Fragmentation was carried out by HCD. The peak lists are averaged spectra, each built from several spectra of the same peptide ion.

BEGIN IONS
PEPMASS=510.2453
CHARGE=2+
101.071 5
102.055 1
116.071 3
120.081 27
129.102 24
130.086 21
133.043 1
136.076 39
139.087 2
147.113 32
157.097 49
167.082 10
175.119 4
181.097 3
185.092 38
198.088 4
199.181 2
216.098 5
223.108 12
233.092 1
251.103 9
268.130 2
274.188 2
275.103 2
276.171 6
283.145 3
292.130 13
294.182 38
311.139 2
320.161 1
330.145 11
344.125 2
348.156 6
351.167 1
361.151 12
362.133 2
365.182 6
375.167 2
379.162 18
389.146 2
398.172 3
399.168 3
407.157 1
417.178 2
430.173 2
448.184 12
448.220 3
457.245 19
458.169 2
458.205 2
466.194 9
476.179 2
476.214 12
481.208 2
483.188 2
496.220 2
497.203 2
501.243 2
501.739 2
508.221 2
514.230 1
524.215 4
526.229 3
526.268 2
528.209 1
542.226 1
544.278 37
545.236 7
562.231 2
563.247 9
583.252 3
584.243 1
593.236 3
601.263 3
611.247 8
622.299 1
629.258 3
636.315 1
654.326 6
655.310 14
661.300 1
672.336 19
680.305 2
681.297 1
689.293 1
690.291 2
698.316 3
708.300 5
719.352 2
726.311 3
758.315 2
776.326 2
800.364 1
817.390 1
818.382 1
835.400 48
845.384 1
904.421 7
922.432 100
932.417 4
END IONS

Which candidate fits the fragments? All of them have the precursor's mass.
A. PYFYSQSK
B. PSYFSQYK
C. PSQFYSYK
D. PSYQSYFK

Answer: D

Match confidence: secure
Ion assignments: 922.432 y7 | 157.097 a2 | 835.400 y6 | 136.076 imm. Y | 294.182 y2 | 185.092 b2 | 544.278 y4 | 147.113 y1 | 120.081 imm. F | 129.102 y1-H2O | 130.086 y1-NH3 | 672.336 y5 | 457.245 y3 | 379.162 int(SYQ) | 655.310 y5-NH3 | 292.130 int(YQ) | 361.151 int(SYQ-H2O) | 223.108 int(SY-CO) | 476.214 b4 | 330.145 b3-H2O | 167.082 b2-H2O | 251.103 int(SY) | 563.247 b5 | 466.194 int(SYQS) | 545.236 b5-H2O | 904.421 y7-H2O | 348.156 b3 | 276.171 y2-H2O | 654.326 y5-H2O | 708.300 b6-H2O | 216.098 int(QS) | 101.071 imm. Q | 198.088 int(QS-H2O) | 526.229 int(QSYF) | 698.316 a6 | 398.172 int(SYF) | 726.311 b6 | 283.145 int(YF-CO) | 448.220 a4 | 501.739 precursor-H2O++ isotope | 501.243 precursor-H2O++ | 526.268 y4-H2O | 458.205 b4-H2O | 311.139 int(YF) | 542.226 int(YQSY) | 320.161 a3 | 817.390 y6-H2O | 233.092 int(SY-H2O)